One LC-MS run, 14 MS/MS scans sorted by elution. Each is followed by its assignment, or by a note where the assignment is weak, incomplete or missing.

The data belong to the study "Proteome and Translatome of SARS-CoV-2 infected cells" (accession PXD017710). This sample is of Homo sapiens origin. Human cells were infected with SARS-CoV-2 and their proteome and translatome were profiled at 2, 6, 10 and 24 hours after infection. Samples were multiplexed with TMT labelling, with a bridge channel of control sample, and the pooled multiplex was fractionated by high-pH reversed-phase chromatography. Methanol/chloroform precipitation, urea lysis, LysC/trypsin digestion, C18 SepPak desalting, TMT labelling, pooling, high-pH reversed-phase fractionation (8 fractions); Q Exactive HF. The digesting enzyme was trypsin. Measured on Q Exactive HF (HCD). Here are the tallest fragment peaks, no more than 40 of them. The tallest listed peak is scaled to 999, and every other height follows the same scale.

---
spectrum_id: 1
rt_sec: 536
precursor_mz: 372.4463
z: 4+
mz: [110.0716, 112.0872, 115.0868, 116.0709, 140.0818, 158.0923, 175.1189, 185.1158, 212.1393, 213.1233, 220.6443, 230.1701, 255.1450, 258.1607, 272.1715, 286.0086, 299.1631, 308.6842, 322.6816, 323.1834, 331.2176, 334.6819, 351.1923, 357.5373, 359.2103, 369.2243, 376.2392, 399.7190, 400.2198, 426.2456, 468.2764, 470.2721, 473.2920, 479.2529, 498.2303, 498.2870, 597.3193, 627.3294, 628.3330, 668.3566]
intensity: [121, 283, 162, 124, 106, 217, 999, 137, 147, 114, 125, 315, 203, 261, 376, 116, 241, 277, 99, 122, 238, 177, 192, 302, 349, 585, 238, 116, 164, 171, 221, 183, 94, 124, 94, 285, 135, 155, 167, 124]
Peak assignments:
175.12	y1 +R
272.17	y2 +P
369.22	y3 +P
185.12	y3(2+)
158.09	y1-17
255.15	y2-17
498.23	y10-18(2+)
112.09	imm(R-17)
230.17	cleaved tag
Peptide: [TMT6plex]-LEDNPSSGSPPR at M+2
Certainty: toss-up, 40%
Other possibilities: something unlisted [toss-up, 60%]

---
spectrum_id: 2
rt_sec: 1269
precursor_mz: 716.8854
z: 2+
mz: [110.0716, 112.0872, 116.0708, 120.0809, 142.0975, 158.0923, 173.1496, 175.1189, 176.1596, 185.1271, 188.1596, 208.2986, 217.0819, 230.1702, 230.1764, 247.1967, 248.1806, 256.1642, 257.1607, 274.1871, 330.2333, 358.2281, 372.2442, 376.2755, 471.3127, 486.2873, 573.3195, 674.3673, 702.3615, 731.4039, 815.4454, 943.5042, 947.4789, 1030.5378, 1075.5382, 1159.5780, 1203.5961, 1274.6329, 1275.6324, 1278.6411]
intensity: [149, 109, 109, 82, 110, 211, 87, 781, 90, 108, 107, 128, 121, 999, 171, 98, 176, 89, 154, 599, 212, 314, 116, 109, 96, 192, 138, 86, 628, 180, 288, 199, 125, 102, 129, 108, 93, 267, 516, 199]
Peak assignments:
175.12	y1 +R
274.19	y2 +V
731.40	y6
947.48	y8 +SE
1075.54	y9 +Q
358.23	b1 +[TMT6plex]-Q
486.29	b2 +Q
573.32	b3 +S
702.36	b4 +E
815.45	b5 +L
943.50	b6 +Q
1030.54	b7 +S
1159.58	b8 +Q[Deamidated]
158.09	y1-17
257.16	y2-17
330.23	a1
674.37	a4
217.08	internal-SE
112.09	imm(R-17)
230.17	cleaved tag
Peptide: [TMT6plex]-QQSELQSQ[Deamidated]VR
Certainty: near certain, 99%
PTMs: a TMT 6/10/11-plex tag on the N-terminus and deamidation on Q8
Calculated mass: 1431.7521 Da
Error: +2.9 ppm
Matched intensity: 66%
Backbone bonds with an ion: 9 of 9
Protein: LIM and SH3 domain protein 1 (LASP1, Q14847)
Location: 76-85

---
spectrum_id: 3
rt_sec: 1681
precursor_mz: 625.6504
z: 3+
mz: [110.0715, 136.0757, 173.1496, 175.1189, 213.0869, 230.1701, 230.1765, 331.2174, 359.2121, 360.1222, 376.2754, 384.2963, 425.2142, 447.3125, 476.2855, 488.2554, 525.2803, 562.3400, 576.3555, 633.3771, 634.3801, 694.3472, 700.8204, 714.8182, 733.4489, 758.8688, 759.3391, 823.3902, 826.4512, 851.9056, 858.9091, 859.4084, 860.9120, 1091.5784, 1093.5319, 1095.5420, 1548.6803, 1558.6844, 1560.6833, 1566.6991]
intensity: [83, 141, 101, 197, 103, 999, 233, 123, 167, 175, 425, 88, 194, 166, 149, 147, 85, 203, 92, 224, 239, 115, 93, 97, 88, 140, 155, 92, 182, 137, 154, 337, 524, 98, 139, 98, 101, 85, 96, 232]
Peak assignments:
376.28	y1 +K[TMT6plex]
447.31	y2 +A
576.36	y3 +E
694.35	y12(2+)
758.87	y13(2+) +E
359.21	b1 +[TMT6plex]-E
488.26	b2 +E
331.22	a1
230.17	cleaved tag
Peptide: [TMT6plex]-EEASGSSVTAEEAK[TMT6plex] + a sodium ion in place of a proton (+21.982 Da) (site open)
Certainty: toss-up, 40%
Other possibilities: something unlisted [toss-up, 60%]

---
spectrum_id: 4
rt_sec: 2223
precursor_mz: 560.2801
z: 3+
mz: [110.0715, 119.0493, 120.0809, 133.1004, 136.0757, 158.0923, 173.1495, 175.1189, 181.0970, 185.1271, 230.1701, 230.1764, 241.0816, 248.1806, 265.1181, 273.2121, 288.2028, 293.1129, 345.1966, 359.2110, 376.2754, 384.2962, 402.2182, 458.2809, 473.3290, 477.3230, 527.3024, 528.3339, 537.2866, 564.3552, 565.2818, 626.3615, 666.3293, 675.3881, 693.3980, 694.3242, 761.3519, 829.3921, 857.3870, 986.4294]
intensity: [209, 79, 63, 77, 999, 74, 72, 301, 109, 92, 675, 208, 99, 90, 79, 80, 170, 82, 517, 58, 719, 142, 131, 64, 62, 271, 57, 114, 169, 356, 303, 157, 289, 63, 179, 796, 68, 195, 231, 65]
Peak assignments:
376.28	y1 +K[TMT6plex]
477.32	y2 +T
564.36	y3 +S
693.40	y4 +E
345.20	b1 +[TMT6plex]-N[Deamidated]
402.22	b2 +G
565.28	b3 +Y
694.32	b4 +E
857.39	b5 +Y
986.43	b6 +E
675.39	y4-18
537.29	a3
666.33	a4
829.39	a5
265.12	internal-YE-28
293.11	internal-YE
136.08	imm(Y)
230.17	cleaved tag
Peptide: [TMT6plex]-N[Deamidated]GYEYEESTK[TMT6plex]
Certainty: near certain, 99%
PTMs: a TMT 6/10/11-plex tag on the N-terminus, deamidation on N1 and a TMT 6/10/11-plex tag on K10
Calculated mass: 1677.8139 Da
Error: +2.7 ppm
Matched intensity: 71%
Backbone bonds with an ion: 9 of 9
Protein: WD repeat and HMG-box DNA-binding protein 1 (WDHD1, O75717)
Location: 745-754

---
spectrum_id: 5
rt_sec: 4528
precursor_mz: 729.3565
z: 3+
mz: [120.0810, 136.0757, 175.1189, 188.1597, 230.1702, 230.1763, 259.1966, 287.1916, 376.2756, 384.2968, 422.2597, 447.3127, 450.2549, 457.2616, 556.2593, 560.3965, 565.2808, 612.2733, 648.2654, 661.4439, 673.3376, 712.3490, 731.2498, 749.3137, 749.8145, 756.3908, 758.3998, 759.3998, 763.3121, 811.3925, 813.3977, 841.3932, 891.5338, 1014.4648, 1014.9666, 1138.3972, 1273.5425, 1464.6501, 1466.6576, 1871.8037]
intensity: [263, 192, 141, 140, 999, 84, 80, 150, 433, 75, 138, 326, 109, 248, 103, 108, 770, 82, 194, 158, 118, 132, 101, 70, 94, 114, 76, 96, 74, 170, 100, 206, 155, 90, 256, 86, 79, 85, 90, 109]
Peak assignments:
376.28	y1 +K[TMT6plex]
447.31	y2 +A
560.40	y3 +I
661.44	y4 +T
891.53	y6 +TE
673.34	y10(2+)
811.39	y12(2+) +FE
287.19	b1 +[TMT6plex]-G
450.25	b2 +Y
565.28	b3 +D
712.35	b4 +F
841.39	b5 +E
259.20	a1
422.26	a2
813.40	a5
120.08	imm(F)
136.08	imm(Y)
230.17	cleaved tag
Peptide: [TMT6plex]-GYDFESETDTETIAK[TMT6plex] and a sodium ion in place of a proton (+21.982 Da), position not fixed by the fragments
Certainty: very likely, 90%
Protein: Glutamine--fructose-6-phosphate aminotransferase [isomerizing] 1 (GFPT1, Q06210)
Location: 140-154

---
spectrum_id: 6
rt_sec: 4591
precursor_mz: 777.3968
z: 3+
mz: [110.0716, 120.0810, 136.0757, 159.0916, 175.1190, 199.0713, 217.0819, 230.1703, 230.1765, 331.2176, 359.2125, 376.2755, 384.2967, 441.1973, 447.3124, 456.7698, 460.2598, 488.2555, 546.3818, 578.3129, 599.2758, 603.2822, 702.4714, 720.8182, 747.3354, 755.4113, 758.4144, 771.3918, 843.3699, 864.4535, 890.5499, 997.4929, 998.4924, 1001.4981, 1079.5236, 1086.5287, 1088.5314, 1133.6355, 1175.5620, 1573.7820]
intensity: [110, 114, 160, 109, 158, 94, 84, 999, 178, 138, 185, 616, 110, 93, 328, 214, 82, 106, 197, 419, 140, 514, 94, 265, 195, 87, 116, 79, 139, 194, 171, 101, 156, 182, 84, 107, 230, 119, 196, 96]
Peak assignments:
376.28	y1 +K[TMT6plex]
447.31	y2 +A
546.38	y3 +V
702.47	y5 +GV
890.55	y7 +ST
578.31	y10(2+) +GAD[Cation:Na]
864.45	y16(2+)
359.21	b1 +[TMT6plex]-E
488.26	b2 +E
603.28	b3 +D
747.34	b5 +GS
1175.56	b9
331.22	a1
460.26	a2
771.39	prec-18(3+)
230.17	cleaved tag
Peptide: [TMT6plex]-EEDGSLSLDGADSTGVVAK[TMT6plex] with a sodium ion in place of a proton (+21.982 Da) (unlocalised)
Certainty: very likely, 90%
Protein: Transcription intermediary factor 1-beta (TRIM28, Q13263)
Location: 677-695

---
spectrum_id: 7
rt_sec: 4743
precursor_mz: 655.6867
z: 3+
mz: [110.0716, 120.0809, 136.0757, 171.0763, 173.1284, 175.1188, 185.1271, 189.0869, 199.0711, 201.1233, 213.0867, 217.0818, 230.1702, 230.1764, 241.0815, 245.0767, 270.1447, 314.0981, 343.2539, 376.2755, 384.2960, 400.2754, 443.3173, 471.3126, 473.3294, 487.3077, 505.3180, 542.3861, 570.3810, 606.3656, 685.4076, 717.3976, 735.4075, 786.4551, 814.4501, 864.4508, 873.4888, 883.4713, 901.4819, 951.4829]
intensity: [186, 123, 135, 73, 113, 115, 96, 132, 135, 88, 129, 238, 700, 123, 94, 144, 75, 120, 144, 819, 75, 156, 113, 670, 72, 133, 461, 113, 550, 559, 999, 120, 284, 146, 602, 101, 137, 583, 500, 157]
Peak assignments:
376.28	y1 +K[TMT6plex]
505.32	y2 +Q[Deamidated]
606.37	y3 +T
735.41	y4 +E
864.45	y5 +E
951.48	y6 +S
343.25	b1 +[TMT6plex]-L
400.28	b2 +G
471.31	b3 +A
570.38	b4 +V
685.41	b5 +D
814.45	b6 +E
901.48	b7 +S
487.31	y2-18
717.40	y4-18
883.47	b7-18
443.32	a3
542.39	a4
786.46	a6
873.49	a7
173.13	internal-SL-28
189.09	internal-ES-28
199.07	internal-ES-18
201.12	internal-SL
217.08	internal-ES
245.08	internal-DE
230.17	cleaved tag
Peptide: [TMT6plex]-LGAVDESLSEETQ[Deamidated]K[TMT6plex]
Certainty: near certain, 99%
PTMs: a TMT 6/10/11-plex tag on the N-terminus, deamidation on Q13 and a TMT 6/10/11-plex tag on K14
Calculated mass: 1964.0356 Da
Error: +1.4 ppm
Matched intensity: 86%
Backbone bonds with an ion: 13 of 13
Protein: ERO1-like protein alpha (ERO1A, Q96HE7)
Location: 137-150

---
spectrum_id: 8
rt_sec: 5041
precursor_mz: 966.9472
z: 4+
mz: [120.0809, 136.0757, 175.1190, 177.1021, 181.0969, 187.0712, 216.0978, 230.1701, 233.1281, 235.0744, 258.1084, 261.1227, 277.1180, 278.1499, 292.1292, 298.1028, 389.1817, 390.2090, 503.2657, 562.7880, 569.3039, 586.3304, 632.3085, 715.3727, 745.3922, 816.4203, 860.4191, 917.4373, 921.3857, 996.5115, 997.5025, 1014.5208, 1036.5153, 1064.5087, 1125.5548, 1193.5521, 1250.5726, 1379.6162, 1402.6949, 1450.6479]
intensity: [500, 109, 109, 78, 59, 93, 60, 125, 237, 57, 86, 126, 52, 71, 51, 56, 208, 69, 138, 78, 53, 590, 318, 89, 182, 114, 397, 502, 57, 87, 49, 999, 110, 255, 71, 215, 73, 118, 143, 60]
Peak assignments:
175.12	y1 +R
390.21	y3 +SQ
586.33	y5 +PV
715.37	y6 +E
816.42	y7 +T
1014.52	y9 +PT
1402.69	y12 +PYQ
503.27	b3 +[TMT6plex]-SGE
632.31	b4 +E
745.39	b5 +L
860.42	b6 +D
917.44	b7 +G
1064.51	b8 +F
1193.55	b9 +E
1250.57	b10 +G
1379.62	b11 +E
1450.65	b12 +A
569.30	y5-17
996.51	y9-18
997.50	y9-17
1125.55	y10-17
562.79	y10-18(2+)
1036.52	a8
187.07	internal-GE
216.10	internal-SQ
233.13	internal-PY-28
235.07	internal-SM[Oxidation]
258.11	internal-GEA
261.12	internal-PY
277.12	internal-FE
292.13	internal-YQ
389.18	internal-PYQ
120.08	imm(F)
136.08	imm(Y)
230.17	cleaved tag
Peptide: [TMT6plex]-SGEELDGFEGEASSTSM[Oxidation]ISGASSPYQPTTEPVSQR at M+1
Certainty: near certain, 99%
PTMs: a TMT 6/10/11-plex tag on the N-terminus and oxidation on M17
Calculated mass: 3862.7530 Da
Matched intensity: 95%
Backbone bonds with an ion: 17 of 34
Protein: CKLF-like MARVEL transmembrane domain-containing protein 4 (CMTM4, Q8IZR5)
Location: 3-37

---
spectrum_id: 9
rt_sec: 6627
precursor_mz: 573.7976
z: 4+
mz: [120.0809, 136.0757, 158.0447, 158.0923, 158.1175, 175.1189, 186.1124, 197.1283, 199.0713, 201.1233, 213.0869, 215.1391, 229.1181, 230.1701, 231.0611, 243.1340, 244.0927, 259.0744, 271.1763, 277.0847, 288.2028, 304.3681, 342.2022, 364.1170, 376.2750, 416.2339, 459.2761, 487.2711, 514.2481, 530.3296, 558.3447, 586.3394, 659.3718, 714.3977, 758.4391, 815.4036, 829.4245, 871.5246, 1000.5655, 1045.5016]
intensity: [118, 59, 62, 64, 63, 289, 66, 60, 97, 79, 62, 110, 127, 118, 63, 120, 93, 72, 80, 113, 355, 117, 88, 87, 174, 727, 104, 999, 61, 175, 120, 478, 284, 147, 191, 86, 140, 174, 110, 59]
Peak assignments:
175.12	y1 +R
288.20	y2 +I
530.33	y4 +LE
659.37	y5 +E
758.44	y6 +V
871.52	y7 +L
1000.57	y8 +E
416.23	b2 +[TMT6plex]-AD
487.27	b3 +A
586.34	b4 +V
714.40	b5 +Q
829.42	b6 +D
1045.50	b8 +SE
158.09	y1-17
271.18	y2-17
459.28	a3
558.34	a4
201.12	internal-VE-28
215.14	internal-EL-28
229.12	internal-VE
243.13	internal-EL
244.09	internal-QD
259.07	internal-EM[Oxidation]-18
277.08	internal-EM[Oxidation]
342.20	internal-VEL
364.12	internal-SEM[Oxidation]
230.17	cleaved tag
Peptide: [TMT6plex]-ADAVQDSEM[Oxidation]VELVELEIR at M+1
Certainty: near certain, 99%
PTMs: a TMT 6/10/11-plex tag on the N-terminus and oxidation on M9
Calculated mass: 2290.1565 Da
Matched intensity: 84%
Backbone bonds with an ion: 13 of 17
Protein: Elongation factor Tu, mitochondrial (TUFM, P49411)
Location: 186-203

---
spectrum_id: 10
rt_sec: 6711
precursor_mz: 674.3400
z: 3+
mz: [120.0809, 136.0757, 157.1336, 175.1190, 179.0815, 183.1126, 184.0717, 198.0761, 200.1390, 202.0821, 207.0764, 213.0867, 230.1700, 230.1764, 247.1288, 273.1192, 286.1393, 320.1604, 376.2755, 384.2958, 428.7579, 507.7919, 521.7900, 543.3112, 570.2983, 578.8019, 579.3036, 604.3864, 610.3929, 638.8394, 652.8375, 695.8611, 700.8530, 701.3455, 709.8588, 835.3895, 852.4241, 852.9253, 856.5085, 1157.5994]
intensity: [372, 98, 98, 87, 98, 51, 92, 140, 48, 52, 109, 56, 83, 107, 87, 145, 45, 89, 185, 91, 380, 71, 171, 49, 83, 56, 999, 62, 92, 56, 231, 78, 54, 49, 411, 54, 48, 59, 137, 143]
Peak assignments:
247.13	y2 +LD
856.51	b5
428.76	b5(2+)
521.79	b7(2+) +GE
1157.60	b8 +D
579.30	b8(2+)
652.84	b9(2+) +F
709.86	b10(2+) +N
852.42	b13(2+) +LGD
570.30	b8-18(2+)
700.85	b10-18(2+)
701.35	b10-17(2+)
286.14	internal-LGD
120.08	imm(F)
230.17	cleaved tag
852.93	b13(2+) 13C
Peptide: [TMT6plex]-RLLEDGEDFNLGDALD
Certainty: very likely, 90%
PTMs: a TMT 6/10/11-plex tag on the N-terminus
Calculated mass: 2019.9952 Da
Error: +1.5 ppm
Matched intensity: 62%
Backbone bonds with an ion: 7 of 15
Protein: Keratin, type I cytoskeletal 18 (KRT18, P05783)
Location: 382-397

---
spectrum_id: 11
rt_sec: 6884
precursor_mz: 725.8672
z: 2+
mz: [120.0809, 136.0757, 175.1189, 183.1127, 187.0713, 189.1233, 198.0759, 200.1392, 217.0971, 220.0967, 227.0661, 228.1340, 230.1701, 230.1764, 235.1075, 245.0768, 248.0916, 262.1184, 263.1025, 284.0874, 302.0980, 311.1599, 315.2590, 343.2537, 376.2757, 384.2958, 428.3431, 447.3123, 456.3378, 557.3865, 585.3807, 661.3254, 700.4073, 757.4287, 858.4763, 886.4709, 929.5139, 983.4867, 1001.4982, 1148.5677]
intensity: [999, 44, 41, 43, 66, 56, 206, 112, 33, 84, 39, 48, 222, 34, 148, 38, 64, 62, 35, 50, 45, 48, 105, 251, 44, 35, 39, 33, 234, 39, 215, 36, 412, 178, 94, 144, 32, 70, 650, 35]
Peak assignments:
189.12	y2 +LG
343.25	b1 +[TMT6plex]-L
456.34	b2 +L
585.38	b3 +E
700.41	b4 +D
757.43	b5 +G
886.47	b6 +E
1001.50	b7 +D
1148.57	b8 +F
983.49	b7-18
315.26	a1
428.34	a2
557.39	a3
858.48	a6
187.07	internal-GE
200.14	internal-NL-28
227.07	internal-ED-18
228.13	internal-NL
235.11	internal-DF-28
245.08	internal-ED
262.12	internal-FN
263.10	internal-DF
284.09	internal-EDG-18
302.10	internal-EDG
120.08	imm(F)
230.17	cleaved tag
Peptide: [TMT6plex]-LLEDGEDFNLG
Certainty: near certain, 99%
PTMs: a TMT 6/10/11-plex tag on the N-terminus
Calculated mass: 1449.7190 Da
Error: +0.6 ppm
Matched intensity: 85%
Backbone bonds with an ion: 9 of 10
Protein: Keratin, type I cytoskeletal 18 (KRT18, P05783)
Location: 383-393

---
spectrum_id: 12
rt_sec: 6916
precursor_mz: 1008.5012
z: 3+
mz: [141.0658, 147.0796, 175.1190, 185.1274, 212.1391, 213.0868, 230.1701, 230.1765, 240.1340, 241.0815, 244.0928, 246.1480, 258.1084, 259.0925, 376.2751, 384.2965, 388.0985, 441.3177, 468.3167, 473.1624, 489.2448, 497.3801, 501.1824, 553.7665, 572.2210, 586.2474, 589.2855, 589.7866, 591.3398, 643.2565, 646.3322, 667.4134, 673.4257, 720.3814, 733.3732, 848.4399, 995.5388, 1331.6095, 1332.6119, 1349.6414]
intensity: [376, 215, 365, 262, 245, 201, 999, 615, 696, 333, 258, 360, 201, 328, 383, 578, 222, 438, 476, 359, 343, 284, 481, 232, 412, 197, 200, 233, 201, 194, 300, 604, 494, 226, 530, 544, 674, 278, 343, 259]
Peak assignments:
175.12	y1 +R
1349.64	y11-17
1331.61	y22-18(2+)
230.17	cleaved tag
Peptide: [TMT6plex]-LGQLEEELEEEQSNSELLNDRYR at M+1
Certainty: toss-up, 60%
Other possibilities: something unlisted [toss-up, 40%]

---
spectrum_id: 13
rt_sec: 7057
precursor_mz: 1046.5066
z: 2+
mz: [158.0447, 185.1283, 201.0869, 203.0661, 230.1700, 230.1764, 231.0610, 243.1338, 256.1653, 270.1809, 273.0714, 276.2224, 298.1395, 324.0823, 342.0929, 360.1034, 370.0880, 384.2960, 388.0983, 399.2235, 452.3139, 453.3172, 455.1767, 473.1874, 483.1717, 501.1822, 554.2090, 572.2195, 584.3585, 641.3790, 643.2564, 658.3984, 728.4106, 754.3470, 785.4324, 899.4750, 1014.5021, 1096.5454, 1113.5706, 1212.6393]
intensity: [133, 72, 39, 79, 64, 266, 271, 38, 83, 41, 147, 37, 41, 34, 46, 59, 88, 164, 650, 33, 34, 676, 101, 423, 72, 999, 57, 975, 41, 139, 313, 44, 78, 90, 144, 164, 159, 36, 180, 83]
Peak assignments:
658.40	b4
243.13	y2-18
641.38	b4-17
899.48	b7-18
230.17	cleaved tag
Peptide: [TMT6plex]-ITVN[Deamidated]GDSSAEAEELANEI
Certainty: toss-up, 55%
Other possibilities: something unlisted [toss-up, 45%]

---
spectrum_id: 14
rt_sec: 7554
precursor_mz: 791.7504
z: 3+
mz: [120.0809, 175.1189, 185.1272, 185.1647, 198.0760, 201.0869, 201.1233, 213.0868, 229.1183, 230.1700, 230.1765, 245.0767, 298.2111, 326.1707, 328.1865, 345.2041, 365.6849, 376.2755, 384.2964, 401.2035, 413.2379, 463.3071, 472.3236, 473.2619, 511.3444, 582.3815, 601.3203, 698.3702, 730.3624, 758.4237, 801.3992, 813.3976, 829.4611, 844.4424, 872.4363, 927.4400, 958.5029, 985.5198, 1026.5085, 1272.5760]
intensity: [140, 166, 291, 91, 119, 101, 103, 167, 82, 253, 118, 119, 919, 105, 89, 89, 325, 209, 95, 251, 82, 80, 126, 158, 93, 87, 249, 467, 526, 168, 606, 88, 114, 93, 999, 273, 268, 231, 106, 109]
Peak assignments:
175.12	y1 +R
472.32	y4 +LAL
758.42	b5
829.46	b6 +A
958.50	b7 +E
230.17	cleaved tag
Peptide: [TMT6plex]-IAQSEAELISDEAQ[Deamidated]ADLALR
Certainty: toss-up, 60%
Other possibilities: something unlisted [toss-up, 40%]